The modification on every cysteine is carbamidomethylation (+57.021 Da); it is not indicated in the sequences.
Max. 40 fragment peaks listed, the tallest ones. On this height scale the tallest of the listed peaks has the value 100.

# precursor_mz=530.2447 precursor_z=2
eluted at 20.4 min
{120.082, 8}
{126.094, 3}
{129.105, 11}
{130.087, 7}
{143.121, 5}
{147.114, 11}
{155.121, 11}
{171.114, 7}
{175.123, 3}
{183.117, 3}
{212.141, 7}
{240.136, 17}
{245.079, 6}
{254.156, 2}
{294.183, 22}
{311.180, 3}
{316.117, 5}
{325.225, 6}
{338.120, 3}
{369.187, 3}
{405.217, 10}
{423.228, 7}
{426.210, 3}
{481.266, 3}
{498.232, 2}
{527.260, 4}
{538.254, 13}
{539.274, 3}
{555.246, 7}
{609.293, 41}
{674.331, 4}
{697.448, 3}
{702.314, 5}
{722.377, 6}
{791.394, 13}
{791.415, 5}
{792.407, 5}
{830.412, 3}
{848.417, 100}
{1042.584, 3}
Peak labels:
147.114  y1 +K
294.183  y2 +F
423.228  y3 +E
538.254  y4 +D
609.293  y5 +A
722.377  y6 +L
171.114  b2 +LG
129.105  y1-H2O
130.087  y1-NH3
405.217  y3-H2O
791.394  y7-H3PO4
848.417  y8-H3PO4
240.136  b3-H3PO4
143.121  a2
245.079  internal DE
316.117  internal ADE
120.082  imm. F
Candidates:
  LGS(ph)LADEFK 99%
Elemental formula: C44H71N10O18P
Calculated mass: 1058.4685 Da
Explained intensity: 76%
Protein's organism: Mus musculus
Neutral mass: 1058.475 Da
Stretches of unproven order: L1-G2

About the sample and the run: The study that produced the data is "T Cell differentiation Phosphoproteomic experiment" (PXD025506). The sample analysed here came from Mus musculus. Experimental condition: strain: D10.G4.1 T cell line; material: CD4+ T cells; time: 10 min; medium: RPMI 1640 with 10% fetal bovine serum and IL-2; extract: Fe-NTA phosphopeptide enrichment of tryptic digest. Protein digestion was performed with trypsin. Spectrometer: Q Exactive HF.